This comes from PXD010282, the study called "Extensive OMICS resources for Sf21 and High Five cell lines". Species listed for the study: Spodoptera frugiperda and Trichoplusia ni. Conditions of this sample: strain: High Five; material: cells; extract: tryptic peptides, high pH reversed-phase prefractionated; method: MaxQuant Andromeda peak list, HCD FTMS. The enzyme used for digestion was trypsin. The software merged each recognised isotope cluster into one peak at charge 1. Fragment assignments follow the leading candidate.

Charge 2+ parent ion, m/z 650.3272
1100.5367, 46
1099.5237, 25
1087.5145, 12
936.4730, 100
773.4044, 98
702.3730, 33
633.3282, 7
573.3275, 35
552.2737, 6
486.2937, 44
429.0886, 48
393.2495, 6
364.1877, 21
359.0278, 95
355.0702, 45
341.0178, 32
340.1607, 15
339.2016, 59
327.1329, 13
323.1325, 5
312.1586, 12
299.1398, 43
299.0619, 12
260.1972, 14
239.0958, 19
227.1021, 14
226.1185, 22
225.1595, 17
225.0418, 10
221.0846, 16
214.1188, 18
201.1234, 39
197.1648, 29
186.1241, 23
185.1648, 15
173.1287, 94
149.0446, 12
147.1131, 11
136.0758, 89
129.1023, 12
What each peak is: 936.47 [y8] | 773.40 [y7] | 173.13 [a2] | 136.08 [immonium Y] | 486.29 [y4] | 299.14 [int(YY-CO)] | 201.12 [b2] | 573.33 [y5] | 702.37 [y6] | 1099.52 [y9] | 364.19 [b3] | 260.20 [y2] | 227.10 [int(PE)] | 327.13 [int(YY)] | 129.10 [y1-H2O] | 147.11 [y1]
What it could be:
1. SLYYAESPELK, near certain, 99%
Modified residues: none
Molecular formula: C60H90N12O20
Calculated mass: 1298.6394 Da
Precursor mass error: +0.3 ppm
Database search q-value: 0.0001
Source protein: Antichymotrypsin-1-like isoform X6 (LOC113502733, A0A7E5WHV3)
Organism: Trichoplusia ni
Residues whose order the peaks leave open: S1-L2, P8-E9